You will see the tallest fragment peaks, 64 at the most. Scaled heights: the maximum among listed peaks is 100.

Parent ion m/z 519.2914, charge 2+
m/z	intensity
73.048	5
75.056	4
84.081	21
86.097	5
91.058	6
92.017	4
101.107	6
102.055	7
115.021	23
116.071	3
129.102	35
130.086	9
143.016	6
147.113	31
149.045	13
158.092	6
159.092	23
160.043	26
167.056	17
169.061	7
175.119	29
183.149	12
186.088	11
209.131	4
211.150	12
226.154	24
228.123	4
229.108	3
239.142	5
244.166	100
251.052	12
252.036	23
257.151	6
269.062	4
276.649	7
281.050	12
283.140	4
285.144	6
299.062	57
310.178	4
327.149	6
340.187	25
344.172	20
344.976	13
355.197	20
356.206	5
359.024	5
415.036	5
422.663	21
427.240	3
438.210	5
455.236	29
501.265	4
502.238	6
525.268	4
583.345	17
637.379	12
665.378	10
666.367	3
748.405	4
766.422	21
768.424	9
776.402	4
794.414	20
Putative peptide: [Acetyl]-ARGQPLEPK
Confidence: moderate, 80%
Alternatives: nothing close
Measured neutral mass: 1036.568 Da
Peaks accounted for: y1+ = 147.113, y2+ = 244.166, y5+ = 583.345, y6++ = 356.206, y7+ = 768.424, b4+ = 455.236, b4++ = 228.123, b5++ = 276.649, b6+ = 665.378, b7+ = 794.414, y1-H2O+ = 129.102, y1-NH3+ = 130.086, y2-H2O+ = 226.154, y3-H2O+ = 355.197, b4-NH3+ = 438.210, b7-H2O+ = 776.402, a4+ = 427.240, a6+ = 637.379, a7+ = 766.422, internal GQP = 283.140, internal PLE = 340.187, Imm-K-NH3 = 84.081, Imm-L/I = 86.097, Imm-K = 101.107, Imm-E = 102.055

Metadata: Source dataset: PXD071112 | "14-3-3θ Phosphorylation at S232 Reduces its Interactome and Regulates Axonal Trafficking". Source organism: Mus musculus. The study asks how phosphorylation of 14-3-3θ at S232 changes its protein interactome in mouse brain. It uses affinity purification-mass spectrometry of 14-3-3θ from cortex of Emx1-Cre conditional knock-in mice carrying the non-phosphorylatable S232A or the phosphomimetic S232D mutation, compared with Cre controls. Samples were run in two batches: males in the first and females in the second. Experimental condition: material: cerebral cortex; genotype: Cre control; sex: male; time: 3 months of age; extract: anti-14-3-3θ immunoprecipitation. The proteins underwent trypsin digestion. Data were collected with HCD fragmentation on LTQ Orbitrap Velos.